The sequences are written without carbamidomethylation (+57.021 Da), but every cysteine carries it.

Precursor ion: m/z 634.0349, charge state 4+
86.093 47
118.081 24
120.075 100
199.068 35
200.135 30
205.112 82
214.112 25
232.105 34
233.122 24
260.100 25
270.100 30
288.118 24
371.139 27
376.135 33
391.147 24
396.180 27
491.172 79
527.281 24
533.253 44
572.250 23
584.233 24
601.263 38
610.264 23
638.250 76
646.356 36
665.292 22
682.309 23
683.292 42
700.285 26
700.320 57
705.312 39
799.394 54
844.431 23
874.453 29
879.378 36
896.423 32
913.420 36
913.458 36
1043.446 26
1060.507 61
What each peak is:
| m/z | ion |
|---|---|
| 205.112 | y2+ |
| 491.172 | internal PYDD |
| 638.250 | internal PYDDF |
| 1060.507 | b10+ |
| 700.320 | b7+ |
| 799.394 | b8+ |
| 683.292 | b7-NH3+ |
| 705.312 | y6-H2O+ |
| 601.263 | b6+ |
| 913.420 | b9+ |
| 199.068 | b2-H2O+ |
| 896.423 | b9-NH3+ |
| 270.100 | b3-H2O+ |
| 1043.446 | b10-NH3+ |
| 391.147 | internal CVM |
| 584.233 | b6-NH3+ |
| 288.118 | b3+ |
| 682.309 | b7-H2O+ |
Best hit: DTAQQGVVNFPYDDFIQCVMSV 90%
Formula: C111H165N27O37S2 | Error: -7.7 ppm | Share of listed intensity explained: 52% | Taxon: Homo sapiens | Order taken from the database: D1-A3, Q4-G6, P11-M20, S21-V22

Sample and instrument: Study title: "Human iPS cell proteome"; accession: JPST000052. The analysed material came from Homo sapiens. Conditions of this sample: strain: 201B7 (induced pluripotent stem cell line); material: cells. Protease for the digest: trypsin. Instrument | TripleTOF 5600.